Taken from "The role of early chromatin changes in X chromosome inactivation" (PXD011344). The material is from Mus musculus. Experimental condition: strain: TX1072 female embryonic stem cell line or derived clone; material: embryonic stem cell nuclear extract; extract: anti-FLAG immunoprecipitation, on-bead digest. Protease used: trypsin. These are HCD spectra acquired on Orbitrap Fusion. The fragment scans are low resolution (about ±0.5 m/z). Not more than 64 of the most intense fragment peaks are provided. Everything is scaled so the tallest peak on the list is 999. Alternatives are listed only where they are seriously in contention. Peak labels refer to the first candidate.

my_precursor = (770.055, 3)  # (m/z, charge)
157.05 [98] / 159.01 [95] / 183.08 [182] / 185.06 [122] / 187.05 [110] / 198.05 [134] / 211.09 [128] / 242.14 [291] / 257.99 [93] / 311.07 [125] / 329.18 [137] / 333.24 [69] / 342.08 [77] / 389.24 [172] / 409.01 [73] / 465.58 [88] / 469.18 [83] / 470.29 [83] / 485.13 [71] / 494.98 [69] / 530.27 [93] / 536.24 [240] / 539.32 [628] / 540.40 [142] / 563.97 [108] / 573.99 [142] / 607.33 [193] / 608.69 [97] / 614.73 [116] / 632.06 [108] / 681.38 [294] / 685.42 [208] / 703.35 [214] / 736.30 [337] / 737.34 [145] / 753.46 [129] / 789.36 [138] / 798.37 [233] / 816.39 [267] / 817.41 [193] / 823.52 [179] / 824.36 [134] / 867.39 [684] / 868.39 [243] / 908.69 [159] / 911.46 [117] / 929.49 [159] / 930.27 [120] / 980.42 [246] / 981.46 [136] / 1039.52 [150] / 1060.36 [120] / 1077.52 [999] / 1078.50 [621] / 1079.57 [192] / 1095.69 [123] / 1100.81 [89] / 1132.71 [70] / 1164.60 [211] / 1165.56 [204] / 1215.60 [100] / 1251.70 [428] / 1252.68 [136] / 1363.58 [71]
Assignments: 389.24 (y_4); 536.24 (y_5); 607.33 (y_6); 736.30 (y_7); 867.39 (y_8); 980.42 (y_9); 1077.52 (y_10); 539.32 (y_10++); 1164.60 (y_11); 1251.70 (y_12); 703.35 (b_7); 816.39 (b_8); 929.49 (b_9); 681.38 (y_13-H2O++); 798.37 (b_8-H2O); 911.46 (b_9-H2O); 1039.52 (b_10-H2O); 563.97 (b_11-H2O++); 737.34 (y_7 M+1); 868.39 (y_8 M+1); 981.46 (y_9 M+1); 1078.50 (y_10 M+1); 1252.68 (y_12 M+1)
Peptide candidates:
#1 TSSVEQAILQSSPIMEAFGNAK, probability 0.99
Modified residues: none; Intensity explained: 58%; Cleavages seen: 12 of 21; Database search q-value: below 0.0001; Protein: Unconventional myosin-X (Myo10, F8VQB6); Position in protein: 190-211; Observed mass: 2307.143 Da